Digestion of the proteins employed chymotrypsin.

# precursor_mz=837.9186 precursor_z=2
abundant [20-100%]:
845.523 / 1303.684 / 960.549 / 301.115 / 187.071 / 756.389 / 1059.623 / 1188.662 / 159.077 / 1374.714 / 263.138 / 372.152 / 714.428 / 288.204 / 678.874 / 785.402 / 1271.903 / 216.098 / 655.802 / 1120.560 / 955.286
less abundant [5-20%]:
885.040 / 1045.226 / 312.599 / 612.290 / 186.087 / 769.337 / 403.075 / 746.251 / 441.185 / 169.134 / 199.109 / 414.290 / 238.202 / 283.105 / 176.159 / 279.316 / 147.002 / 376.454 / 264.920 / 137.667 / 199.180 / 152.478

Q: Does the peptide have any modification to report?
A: No modification to report.

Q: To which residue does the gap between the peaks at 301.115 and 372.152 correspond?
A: A residue mass of 71.037, that of alanine (A), matches the observed gap of 71.037.

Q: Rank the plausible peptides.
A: DANADEVDTRKSQIL, very high, 99%

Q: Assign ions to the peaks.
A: 845.523 (y(7)), 1303.684 (y(11)), 960.549 (y(8)), 301.115 (b(3)), 187.071 (b(2)), 1059.623 (y(9)), 1188.662 (y(10)), 159.077 (a(2)), 1374.714 (y(12)), 372.152 (b(4)), 216.098 (internal SQ), 186.087 (internal AN), 283.105 (b(3)-18)